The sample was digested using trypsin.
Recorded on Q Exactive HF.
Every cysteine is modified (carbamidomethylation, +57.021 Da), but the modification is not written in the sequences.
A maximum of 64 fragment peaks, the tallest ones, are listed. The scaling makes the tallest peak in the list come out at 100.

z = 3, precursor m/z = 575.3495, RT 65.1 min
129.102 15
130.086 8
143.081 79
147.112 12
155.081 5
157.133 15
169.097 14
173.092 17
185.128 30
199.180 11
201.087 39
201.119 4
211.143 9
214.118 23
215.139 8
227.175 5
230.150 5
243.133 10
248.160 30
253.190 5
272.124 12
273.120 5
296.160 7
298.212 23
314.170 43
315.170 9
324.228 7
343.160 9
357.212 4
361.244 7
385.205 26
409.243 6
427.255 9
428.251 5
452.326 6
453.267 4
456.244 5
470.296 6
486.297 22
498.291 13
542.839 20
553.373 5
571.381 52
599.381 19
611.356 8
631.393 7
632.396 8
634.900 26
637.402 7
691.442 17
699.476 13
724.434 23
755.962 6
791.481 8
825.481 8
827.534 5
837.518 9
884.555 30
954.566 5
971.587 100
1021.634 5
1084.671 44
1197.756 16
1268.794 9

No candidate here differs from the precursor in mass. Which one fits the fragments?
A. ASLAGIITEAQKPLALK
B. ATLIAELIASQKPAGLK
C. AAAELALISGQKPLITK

AAAELALISGQKPLITK, candidate C.

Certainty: 0.99
Peak labels:
129.102,y1-H2O
130.086,y1-NH3
143.081,b2
147.112,y1
157.133,int LA-CO
173.092,int AE-CO
185.128,int LA
199.180,int LI-CO
201.087,int AE
211.143,int PL
214.118,b3
215.139,int IT
227.175,int LI
230.150,y2-H2O
243.133,int EL
248.160,y2
272.124,int AAE
273.120,int SGQ
296.160,int AEL-H2O
298.212,int LAL
314.170,int AEL
324.228,int PLI
343.160,b4
361.244,y3
385.205,int AAEL
427.255,int ELAL
428.251,a5
452.326,int KPLI
456.244,b5
486.297,y9 2+
542.839,y10 2+
553.373,y5-H2O
571.381,y5
599.381,y11 2+
634.900,y12 2+
691.442,y13 2+
699.476,y6
755.962,y14 2+
791.481,y15 2+
827.534,y7
884.555,y8
954.566,y9-NH3
971.587,y9
1084.671,y10
1197.756,y11
1268.794,y12